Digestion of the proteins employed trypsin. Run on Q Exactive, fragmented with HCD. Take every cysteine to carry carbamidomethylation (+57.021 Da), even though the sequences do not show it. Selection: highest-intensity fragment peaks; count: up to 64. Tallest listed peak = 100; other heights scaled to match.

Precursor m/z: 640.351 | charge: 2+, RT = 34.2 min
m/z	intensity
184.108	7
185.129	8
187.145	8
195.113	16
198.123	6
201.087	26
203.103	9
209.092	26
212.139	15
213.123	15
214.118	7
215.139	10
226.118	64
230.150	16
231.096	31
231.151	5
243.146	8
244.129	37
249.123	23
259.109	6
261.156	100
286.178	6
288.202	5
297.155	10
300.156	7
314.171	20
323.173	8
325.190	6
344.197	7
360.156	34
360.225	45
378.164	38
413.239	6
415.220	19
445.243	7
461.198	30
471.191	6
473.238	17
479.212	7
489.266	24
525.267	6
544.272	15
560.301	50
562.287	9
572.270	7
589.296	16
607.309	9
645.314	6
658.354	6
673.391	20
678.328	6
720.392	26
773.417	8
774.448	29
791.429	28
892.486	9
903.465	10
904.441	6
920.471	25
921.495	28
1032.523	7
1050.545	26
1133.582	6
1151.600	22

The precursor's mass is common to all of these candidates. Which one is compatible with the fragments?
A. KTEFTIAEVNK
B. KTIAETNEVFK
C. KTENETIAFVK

Candidate A.

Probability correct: 99%
Assigned peaks: 185.129 (IA internal) | 187.145 (TI-28 internal) | 201.087 (AE internal) | 203.103 (TE-28 internal) | 212.139 (b2-18) | 213.123 (b2-17) | 214.118 (VN internal) | 215.139 (TI internal) | 230.150 (b2) | 231.096 (TE internal) | 243.146 (y2-18) | 244.129 (y2-17) | 249.123 (FT internal) | 261.156 (y2) | 286.178 (TIA internal) | 300.156 (AEV internal) | 314.171 (IAE internal) | 360.156 (TEF-18 internal) | 360.225 (y3) | 378.164 (TEF internal) | 413.239 (IAEV internal) | 415.220 (TIAE internal) | 479.212 (TEFT internal) | 489.266 (y4) | 560.301 (y5) | 589.296 (b5-18) | 607.309 (b5) | 673.391 (y6) | 720.392 (b6) | 773.417 (b7-18) | 791.429 (b7) | 920.471 (b8) | 921.495 (y8) | 1050.545 (y9) | 1133.582 (b10) | 1151.600 (y10)